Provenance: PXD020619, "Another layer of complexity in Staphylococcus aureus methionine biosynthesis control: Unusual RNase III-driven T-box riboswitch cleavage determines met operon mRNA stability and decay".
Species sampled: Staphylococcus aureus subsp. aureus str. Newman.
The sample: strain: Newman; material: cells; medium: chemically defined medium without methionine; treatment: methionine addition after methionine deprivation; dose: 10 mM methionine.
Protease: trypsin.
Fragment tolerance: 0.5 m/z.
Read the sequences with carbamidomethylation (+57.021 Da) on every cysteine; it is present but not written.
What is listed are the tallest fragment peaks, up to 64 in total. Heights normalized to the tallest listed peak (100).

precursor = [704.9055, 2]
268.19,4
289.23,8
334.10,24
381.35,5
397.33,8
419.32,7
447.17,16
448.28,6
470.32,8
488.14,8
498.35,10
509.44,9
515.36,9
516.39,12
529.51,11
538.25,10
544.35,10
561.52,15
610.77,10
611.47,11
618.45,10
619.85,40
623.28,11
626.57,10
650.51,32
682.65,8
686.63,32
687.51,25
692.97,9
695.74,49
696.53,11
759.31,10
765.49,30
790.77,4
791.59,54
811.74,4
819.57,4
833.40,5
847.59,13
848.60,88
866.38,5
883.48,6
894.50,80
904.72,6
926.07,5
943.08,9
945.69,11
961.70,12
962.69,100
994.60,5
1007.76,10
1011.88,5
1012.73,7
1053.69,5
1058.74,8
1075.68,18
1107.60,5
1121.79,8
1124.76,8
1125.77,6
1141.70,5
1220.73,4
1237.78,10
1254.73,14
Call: GLYINGPANQLLK[+8.0142] (prob. 50%); else GLYINGPANQLIK[+8.0142] (prob. 50%)
Leucine and isoleucine cannot be told apart here.
Neutral mass: 1407.796 Da
Peaks accounted for, assuming the first: y9 (962.69) | y8 (848.60) | y7 (791.59) | precursor-H2O(2+) (695.74) | y11(2+) (619.85) | b3 (334.10) | y10 (1075.68) | b4 (447.17) | b5 (561.52) | b12 (1254.73) | y5 (623.28) | b12-NH3 (1237.78) | b5-NH3 (544.35) | b6 (618.45) | y4 (509.44) | b11-NH3 (1124.76) | y10-NH3 (1058.74) | a4 (419.32) | b11-NH3+i (1125.77) | b9-NH3 (883.48) | b4+i (448.28) | b11 (1141.70) | y3 (381.35) | y2 (268.19) | y11-H2O (1220.73)